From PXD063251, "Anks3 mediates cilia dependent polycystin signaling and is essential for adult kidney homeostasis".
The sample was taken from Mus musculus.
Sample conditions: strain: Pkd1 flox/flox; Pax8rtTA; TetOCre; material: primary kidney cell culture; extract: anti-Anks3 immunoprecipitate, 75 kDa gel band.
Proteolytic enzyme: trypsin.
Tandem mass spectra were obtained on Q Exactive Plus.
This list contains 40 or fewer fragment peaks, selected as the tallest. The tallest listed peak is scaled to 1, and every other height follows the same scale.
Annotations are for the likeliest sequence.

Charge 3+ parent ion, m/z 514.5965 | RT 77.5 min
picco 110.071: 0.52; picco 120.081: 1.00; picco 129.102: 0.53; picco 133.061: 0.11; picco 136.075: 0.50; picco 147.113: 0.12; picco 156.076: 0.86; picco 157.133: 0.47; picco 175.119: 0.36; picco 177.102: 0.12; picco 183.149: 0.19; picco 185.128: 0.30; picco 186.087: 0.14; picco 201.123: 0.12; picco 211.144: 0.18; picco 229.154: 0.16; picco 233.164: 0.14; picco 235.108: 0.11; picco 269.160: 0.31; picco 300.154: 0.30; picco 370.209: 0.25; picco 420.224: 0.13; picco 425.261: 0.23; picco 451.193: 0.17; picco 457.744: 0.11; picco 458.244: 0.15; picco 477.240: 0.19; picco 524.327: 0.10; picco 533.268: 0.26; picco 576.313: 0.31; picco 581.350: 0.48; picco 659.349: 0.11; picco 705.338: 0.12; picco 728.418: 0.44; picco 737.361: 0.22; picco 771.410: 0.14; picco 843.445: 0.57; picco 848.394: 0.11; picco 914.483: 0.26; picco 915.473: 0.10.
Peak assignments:
Imm-H: 110.071
Imm-F: 120.081
Imm-Y: 136.075
y1: 156.076
int QG: 186.087
int VT: 201.123
y2: 269.160
y3: 370.209
b3: 420.224
b4: 477.240
y4: 533.268
b5: 576.313
b6-H2O: 659.349
y6: 737.361
y7-NH3: 848.394
Peptide call: KYQGVTQGFYTIH (firm, 99%)
PTMs: none; Elemental formula: C72H104N18O20; Error: +0.2 ppm; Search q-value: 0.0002; Observed mass: 1540.768 Da; Cleavage: one end was not made by the enzyme; Order not shown by the fragments: K1-Q3, T6-Q7, G8-F9